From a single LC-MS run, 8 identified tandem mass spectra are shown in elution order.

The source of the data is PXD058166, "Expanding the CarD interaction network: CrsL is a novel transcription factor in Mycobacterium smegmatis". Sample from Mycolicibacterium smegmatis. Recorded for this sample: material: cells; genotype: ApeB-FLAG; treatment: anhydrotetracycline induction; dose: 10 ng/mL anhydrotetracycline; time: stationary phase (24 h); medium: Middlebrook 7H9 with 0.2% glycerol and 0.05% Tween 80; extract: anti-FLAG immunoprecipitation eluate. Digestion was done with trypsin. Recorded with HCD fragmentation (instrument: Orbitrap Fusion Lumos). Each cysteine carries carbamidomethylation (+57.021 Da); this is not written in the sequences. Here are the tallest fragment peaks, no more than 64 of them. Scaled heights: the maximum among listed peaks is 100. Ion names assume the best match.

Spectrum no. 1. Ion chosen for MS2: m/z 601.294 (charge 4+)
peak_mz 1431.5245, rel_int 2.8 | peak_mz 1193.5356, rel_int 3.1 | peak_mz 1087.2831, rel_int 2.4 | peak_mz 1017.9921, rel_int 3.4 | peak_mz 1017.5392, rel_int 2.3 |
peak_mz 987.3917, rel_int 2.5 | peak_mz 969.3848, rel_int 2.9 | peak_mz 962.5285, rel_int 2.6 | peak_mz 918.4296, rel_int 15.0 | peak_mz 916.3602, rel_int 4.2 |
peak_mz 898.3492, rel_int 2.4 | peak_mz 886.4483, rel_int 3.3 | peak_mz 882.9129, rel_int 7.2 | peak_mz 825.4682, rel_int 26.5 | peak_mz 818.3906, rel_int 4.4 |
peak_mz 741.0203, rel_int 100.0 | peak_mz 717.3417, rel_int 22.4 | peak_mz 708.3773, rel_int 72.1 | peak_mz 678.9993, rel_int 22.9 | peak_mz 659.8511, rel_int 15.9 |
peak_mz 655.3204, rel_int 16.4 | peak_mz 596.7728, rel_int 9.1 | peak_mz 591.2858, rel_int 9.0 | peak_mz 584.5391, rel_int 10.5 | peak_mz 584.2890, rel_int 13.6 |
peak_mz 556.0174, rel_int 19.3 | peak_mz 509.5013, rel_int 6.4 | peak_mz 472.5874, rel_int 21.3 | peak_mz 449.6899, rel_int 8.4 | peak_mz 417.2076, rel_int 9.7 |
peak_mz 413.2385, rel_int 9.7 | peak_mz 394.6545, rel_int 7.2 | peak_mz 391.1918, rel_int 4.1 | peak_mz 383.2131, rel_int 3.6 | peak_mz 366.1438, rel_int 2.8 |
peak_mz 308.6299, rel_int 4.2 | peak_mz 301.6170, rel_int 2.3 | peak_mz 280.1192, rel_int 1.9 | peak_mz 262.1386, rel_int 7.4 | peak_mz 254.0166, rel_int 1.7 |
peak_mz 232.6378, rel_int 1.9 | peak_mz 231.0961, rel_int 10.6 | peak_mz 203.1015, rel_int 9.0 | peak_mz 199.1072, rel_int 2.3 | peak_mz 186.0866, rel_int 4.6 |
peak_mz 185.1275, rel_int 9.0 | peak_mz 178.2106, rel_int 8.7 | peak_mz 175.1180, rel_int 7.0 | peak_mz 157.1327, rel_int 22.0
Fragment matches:
  175.1180 y1
  383.2131 y3
  825.4682 y7
  413.2385 y7^2
  962.5285 y8
  659.8511 y12^2
  708.3773 y13^2
  472.5874 y13^3
  231.0961 b2
  916.3602 b10
  987.3917 b11
  898.3492 b10-H2O
  969.3848 b11-H2O
  203.1015 a2
  591.2858 PTGPTH internal
Shortlist: {"TEADAGADGQAPTGPTHPFVVAHR": "90%"}
Mods: none | Calculated mass: 2401.1411 Da | Species: Mycolicibacterium smegmatis

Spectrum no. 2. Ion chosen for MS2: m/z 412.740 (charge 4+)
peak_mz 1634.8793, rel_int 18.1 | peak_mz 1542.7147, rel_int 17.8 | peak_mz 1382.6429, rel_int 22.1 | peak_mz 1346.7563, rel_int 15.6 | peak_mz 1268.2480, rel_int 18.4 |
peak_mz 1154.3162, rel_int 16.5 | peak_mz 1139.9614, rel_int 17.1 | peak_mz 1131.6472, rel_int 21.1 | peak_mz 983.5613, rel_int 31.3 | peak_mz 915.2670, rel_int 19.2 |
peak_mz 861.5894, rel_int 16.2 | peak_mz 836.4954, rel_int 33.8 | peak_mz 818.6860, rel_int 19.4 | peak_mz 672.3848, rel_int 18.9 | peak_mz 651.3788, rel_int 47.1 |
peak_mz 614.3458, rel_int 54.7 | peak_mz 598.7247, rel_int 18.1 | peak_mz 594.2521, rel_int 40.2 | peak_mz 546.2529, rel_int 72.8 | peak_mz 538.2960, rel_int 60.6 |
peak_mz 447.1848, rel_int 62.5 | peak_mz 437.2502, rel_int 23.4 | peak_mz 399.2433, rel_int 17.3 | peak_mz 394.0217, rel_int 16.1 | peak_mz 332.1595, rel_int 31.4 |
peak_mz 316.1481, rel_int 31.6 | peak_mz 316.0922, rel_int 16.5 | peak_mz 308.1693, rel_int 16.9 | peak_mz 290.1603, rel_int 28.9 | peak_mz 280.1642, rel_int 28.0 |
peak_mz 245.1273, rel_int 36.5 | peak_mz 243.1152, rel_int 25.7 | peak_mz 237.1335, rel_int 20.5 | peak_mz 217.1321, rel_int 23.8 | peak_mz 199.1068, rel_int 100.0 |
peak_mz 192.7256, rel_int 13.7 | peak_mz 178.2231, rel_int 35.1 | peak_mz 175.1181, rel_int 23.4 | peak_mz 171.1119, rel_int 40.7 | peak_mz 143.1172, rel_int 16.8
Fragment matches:
  175.1181 y1
  437.2502 y3
  538.2960 y4
  651.3788 y5
  836.4954 y7
  983.5613 y8
  614.3458 y10^2
  308.1693 AVH internal
Shortlist: {"IAVHPFFGKLTYVR": "99%"}
Mods: none | Calculated mass: 1646.9297 Da | Species: Mycolicibacterium smegmatis

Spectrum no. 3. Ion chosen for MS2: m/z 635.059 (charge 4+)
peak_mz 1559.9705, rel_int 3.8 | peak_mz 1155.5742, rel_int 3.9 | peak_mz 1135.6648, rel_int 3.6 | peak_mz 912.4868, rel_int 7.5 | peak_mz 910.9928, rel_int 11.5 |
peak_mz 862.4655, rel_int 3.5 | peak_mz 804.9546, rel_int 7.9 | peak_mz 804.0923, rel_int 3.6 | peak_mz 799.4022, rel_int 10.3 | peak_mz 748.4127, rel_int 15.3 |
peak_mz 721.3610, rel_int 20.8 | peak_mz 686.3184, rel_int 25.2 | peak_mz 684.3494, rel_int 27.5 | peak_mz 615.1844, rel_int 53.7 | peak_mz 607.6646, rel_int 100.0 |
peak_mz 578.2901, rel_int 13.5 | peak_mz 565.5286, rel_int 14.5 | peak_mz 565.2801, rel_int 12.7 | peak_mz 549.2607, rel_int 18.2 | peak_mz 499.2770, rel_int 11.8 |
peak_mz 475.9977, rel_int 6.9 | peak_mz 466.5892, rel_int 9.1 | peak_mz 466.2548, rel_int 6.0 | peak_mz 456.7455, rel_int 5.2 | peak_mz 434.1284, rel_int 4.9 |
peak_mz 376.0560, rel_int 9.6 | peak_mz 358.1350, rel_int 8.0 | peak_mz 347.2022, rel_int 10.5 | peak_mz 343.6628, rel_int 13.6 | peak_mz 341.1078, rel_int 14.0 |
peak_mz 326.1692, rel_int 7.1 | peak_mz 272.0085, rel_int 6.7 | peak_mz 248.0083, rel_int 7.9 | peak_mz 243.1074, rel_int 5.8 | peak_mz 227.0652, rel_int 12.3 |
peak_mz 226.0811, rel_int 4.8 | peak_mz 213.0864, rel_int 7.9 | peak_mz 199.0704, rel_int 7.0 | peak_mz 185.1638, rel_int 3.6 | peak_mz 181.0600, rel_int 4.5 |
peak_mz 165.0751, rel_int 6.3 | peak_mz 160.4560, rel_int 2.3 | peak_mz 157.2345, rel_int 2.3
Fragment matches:
  347.2022 y3
  549.2607 y5
  686.3184 y6
  343.6628 y6^2
  799.4022 y7
  912.4868 y8
  456.7455 y8^2
  1155.5742 y10
  578.2901 y10^2
  466.2548 y12^3
  748.4127 y13^2
  499.2770 y13^3
  804.9546 y14^2
  862.4655 y15^2
  910.9928 y16^2
  607.6646 y16^3
  684.3494 y18^3
  227.0652 b2-H2O
  341.1078 b3-H2O
  213.0864 DP internal
  243.1074 NQ internal
  326.1692 PDI internal
  358.1350 DNQ internal
  466.5892 y12^3+i
Shortlist: {"EDNQDDPDIVKLNELLHSDATR": "99%"}
Mods: none | Calculated mass: 2536.2041 Da | Species: Mycolicibacterium smegmatis

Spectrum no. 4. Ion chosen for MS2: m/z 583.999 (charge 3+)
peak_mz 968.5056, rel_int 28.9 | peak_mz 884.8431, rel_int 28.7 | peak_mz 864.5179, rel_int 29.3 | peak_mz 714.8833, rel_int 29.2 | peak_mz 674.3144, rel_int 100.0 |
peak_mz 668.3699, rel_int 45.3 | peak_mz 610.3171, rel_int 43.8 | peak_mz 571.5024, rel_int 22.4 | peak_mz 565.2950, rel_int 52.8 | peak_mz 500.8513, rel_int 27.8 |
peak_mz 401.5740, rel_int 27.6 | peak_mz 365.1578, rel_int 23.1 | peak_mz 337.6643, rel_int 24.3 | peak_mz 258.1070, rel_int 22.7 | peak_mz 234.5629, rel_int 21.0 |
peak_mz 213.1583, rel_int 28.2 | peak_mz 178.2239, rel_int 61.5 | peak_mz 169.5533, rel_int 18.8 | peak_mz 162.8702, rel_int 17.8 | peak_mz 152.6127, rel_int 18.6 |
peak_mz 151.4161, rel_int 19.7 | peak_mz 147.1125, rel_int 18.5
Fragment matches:
  147.1125 y1
  674.3144 y6
  337.6643 y6^2
  213.1583 b2
  864.5179 b9
  610.3171 y6-CH4SO
  258.1070 DAA internal
Shortlist: {"VILLDAAPAVLPPM(+15.99)GEK": "90%"}
Mods: oxidation on M14 | Calculated mass: 1748.9746 Da | Species: Mycolicibacterium smegmatis

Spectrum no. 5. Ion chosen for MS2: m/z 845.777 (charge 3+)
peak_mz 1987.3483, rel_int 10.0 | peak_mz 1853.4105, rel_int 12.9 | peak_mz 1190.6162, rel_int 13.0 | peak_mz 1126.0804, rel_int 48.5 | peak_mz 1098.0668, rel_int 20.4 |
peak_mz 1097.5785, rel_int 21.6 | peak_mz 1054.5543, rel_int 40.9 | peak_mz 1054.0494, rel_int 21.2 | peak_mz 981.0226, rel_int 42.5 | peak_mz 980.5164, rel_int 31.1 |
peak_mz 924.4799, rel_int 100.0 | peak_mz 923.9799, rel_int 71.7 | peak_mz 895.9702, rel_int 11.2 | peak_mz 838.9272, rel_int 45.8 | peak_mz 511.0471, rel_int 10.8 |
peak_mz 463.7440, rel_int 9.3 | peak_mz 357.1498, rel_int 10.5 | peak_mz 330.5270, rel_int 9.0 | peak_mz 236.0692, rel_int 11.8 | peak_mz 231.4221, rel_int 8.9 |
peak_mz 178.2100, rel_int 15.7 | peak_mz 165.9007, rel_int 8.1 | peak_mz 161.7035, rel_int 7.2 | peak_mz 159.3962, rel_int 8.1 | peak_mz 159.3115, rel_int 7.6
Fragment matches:
  838.9272 y14^2
  923.9799 y16^2
  980.5164 y17^2
  1054.0494 y18^2
  1097.5785 y19^2
  1126.0804 y20^2
  924.4799 y16^2+i
  981.0226 y17^2+i
  1054.5543 y18^2+i
Shortlist: {"GVQGSFLGISLQEPYRLGCLNAR": "90%"}
Mods: only the fixed ones | Calculated mass: 2534.3064 Da | Species: Mycolicibacterium smegmatis

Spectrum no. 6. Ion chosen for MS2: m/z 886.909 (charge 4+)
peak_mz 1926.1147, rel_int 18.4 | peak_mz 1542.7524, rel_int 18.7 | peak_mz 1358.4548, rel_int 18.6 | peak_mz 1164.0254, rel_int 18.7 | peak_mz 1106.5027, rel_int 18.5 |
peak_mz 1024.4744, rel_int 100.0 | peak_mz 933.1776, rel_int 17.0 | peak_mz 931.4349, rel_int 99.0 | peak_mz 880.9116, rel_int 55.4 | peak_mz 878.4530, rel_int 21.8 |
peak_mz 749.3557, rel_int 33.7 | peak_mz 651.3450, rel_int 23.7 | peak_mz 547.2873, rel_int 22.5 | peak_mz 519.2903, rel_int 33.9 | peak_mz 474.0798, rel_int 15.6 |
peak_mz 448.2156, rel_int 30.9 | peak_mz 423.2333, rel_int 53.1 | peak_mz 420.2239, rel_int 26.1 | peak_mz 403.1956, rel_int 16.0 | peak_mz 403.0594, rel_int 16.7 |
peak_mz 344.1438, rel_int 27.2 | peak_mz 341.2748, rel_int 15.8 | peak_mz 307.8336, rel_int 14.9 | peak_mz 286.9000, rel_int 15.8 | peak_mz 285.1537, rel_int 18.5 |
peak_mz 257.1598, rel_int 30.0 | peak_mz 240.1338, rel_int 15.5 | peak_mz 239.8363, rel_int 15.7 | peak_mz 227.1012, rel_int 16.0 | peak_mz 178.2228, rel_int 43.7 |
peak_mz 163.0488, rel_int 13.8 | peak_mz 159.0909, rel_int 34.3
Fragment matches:
  423.2333 y3
  651.3450 y5
  880.9116 y14^2
  931.4349 y15^2
  1024.4744 y16^2
  285.1537 b4
  448.2156 b5
  547.2873 b6
  257.1598 a4
  420.2239 a5
  519.2903 a6
  227.1012 PE internal
  344.1438 VED internal
  159.0909 immonium W
Shortlist: {"AGGVYVVEDVCANYWTSYRDQPESFIDFTR": "90%"}
Mods: only the fixed ones | Calculated mass: 3543.6041 Da

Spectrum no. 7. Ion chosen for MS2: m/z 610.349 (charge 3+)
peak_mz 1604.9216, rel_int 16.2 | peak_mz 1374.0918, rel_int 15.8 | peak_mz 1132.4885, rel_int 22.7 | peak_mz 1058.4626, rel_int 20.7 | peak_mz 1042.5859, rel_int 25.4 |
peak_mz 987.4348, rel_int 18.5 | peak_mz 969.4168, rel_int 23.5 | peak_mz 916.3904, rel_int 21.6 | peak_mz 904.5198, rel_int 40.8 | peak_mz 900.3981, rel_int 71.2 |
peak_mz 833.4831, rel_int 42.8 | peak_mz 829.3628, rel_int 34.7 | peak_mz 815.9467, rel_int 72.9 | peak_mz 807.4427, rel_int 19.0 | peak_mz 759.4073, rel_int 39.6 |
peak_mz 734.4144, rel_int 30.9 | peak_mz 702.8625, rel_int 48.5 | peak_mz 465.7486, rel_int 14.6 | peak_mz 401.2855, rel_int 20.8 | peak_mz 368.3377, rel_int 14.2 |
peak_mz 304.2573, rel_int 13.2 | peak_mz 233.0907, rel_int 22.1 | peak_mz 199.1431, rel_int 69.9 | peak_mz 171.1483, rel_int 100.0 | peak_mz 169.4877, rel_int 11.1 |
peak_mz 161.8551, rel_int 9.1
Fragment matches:
  401.2855 y3
  734.4144 y6
  833.4831 y7
  904.5198 y8
  702.8625 y12^2
  759.4073 y13^2
  815.9467 y14^2
  199.1431 b2
  171.1483 a2
Shortlist: {"VVLLTFDHAVAFDLLR": "90%"}
Mods: none | Calculated mass: 1828.0247 Da

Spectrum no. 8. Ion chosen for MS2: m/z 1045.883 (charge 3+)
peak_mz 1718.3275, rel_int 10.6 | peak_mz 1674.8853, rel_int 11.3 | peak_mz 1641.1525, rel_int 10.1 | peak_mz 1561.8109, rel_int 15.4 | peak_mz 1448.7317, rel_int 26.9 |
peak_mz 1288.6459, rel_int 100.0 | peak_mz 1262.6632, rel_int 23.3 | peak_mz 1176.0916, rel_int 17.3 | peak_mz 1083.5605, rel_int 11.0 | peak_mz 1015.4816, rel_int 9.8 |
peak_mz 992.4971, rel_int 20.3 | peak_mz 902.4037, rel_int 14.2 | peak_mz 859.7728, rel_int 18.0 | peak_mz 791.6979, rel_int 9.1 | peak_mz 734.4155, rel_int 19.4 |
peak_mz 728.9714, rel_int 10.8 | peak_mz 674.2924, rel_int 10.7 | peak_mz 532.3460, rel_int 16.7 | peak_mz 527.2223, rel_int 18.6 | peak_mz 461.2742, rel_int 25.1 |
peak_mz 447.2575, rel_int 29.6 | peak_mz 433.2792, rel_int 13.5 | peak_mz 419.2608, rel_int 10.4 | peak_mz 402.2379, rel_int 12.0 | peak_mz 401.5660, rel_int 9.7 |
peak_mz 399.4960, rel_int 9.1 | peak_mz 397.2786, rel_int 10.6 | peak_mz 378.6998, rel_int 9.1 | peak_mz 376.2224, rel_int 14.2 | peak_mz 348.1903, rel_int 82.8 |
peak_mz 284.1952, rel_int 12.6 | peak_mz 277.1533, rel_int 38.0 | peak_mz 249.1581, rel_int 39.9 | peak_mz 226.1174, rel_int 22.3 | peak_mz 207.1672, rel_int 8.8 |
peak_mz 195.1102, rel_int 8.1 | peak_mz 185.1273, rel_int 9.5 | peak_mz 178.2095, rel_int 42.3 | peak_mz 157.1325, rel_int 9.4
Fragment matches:
  734.4155 y6
  992.4971 y8
  1262.6632 y11
  1448.7317 y13
  1561.8109 y14
  1674.8853 y15
  1176.0916 y20^2
  1288.6459 y22^2
  277.1533 b2
  348.1903 b3
  461.2742 b4
  249.1581 a2
  433.2792 a4
  157.1325 IA-CO internal
  185.1273 IA internal
  226.1174 PQ internal
  284.1952 ALV internal
  397.2786 IALV internal
  527.2223 PQWD internal
  674.2924 PQWDF internal
Shortlist: {"YIALVPQWDFLDLLADAAKEEPTFTLR": "90%"}
Mods: none | Calculated mass: 3134.6328 Da | Species: Mycolicibacterium smegmatis